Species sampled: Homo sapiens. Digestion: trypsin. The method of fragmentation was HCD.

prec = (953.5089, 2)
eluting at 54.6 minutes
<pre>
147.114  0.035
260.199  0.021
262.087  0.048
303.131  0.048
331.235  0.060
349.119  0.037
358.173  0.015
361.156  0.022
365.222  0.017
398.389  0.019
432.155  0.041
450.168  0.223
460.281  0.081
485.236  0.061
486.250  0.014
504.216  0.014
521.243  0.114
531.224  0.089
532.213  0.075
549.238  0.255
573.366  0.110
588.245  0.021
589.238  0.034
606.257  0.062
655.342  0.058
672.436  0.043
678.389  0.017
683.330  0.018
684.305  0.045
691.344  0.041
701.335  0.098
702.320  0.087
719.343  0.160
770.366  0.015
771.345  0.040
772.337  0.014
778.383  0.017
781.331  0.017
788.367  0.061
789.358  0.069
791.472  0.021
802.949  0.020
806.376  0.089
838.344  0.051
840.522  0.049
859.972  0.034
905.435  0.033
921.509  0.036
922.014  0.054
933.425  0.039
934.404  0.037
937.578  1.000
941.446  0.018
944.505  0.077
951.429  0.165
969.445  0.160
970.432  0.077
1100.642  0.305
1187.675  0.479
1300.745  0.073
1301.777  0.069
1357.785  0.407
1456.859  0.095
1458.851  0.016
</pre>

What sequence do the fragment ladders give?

Neutral precursor mass: 1905.003 Da, from m/z 953.5089 at charge 2+.

We read the y series from the C-terminus, starting from water plus a proton (19.018):
y1 147.114: +128.096 = K
y2 260.199: +113.085 = L/I
y3 331.235: +71.036 = A
y4 460.281: +129.046 = E
y5 573.366: +113.085 = L/I
y6 672.436: +99.070 = V
y8 840.522: +168.086 = tentatively A + P, order unknown
y9 937.578: +97.056 = P
y10 1100.642: +163.064 = Y
y11 1187.675: +87.033 = S
y12 1300.745: +113.070 = L/I
y13 1357.785: +57.040 = G
y14 1456.859: +99.074 = V
The last y ion falls 449.15 short of MH+, which corresponds to a gap, not read here

b series, N-terminal end first, starting from the mass of a proton (1.007):
b? 303.131: +302.124 = a gap, not read here
b? 450.168: +147.037 = M(+15.99)
b? 549.238: +99.070 = V
b? 606.257: +57.019 = G
b? 719.343: +113.086 = L/I
b? 806.376: +87.033 = S
b? 969.445: +163.069 = Y

Reading, N- to C-terminus: [302.124 Da]M[Oxidation]VGLSYP[168.086 Da]VLEALK (unresolved stretches are given as masses). Read L as L or I.

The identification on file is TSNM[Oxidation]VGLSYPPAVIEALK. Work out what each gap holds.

TSN weighs 302.123, for the gap of 302.124.
PA weighs 168.090, for the gap of 168.086.
Calculated mass 1904.992 Da; observed 1905.003 Da.

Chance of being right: 0.99
Peak assignments:
* 147.114 = y1
* 260.199 = y2
* 262.087 = NM[Oxidation] internal
* 303.131 = b3
* 331.235 = y3
* 349.119 = SNM[Oxidation] internal
* 361.156 = NM[Oxidation]V internal
* 365.222 = PPAV internal
* 432.155 = b4-H2O
* 450.168 = b4
* 460.281 = y4
* 485.236 = b5-CH4SO
* 521.243 = a5
* 531.224 = b5-H2O
* 532.213 = b5-NH3
* 549.238 = b5
* 573.366 = y5
* 588.245 = b6-H2O
* 589.238 = b6-NH3
* 606.257 = b6
* 655.342 = b7-CH4SO
* 672.436 = y6
* 691.344 = a7
* 701.335 = b7-H2O
* 702.320 = b7-NH3
* 719.343 = b7
* 778.383 = a8
* 788.367 = b8-H2O
* 789.358 = b8-NH3
* 806.376 = b8
* 840.522 = y8
* 921.509 = precursor-CH4SO 2+
* 922.014 = precursor-CH4SO 2+ 13C
* 937.578 = y9
* 941.446 = a9
* 944.505 = precursor-H2O 2+
* 951.429 = b9-H2O
* 969.445 = b9
* 1100.642 = y10
* 1187.675 = y11
* 1300.745 = y12
* 1357.785 = y13
* 1456.859 = y14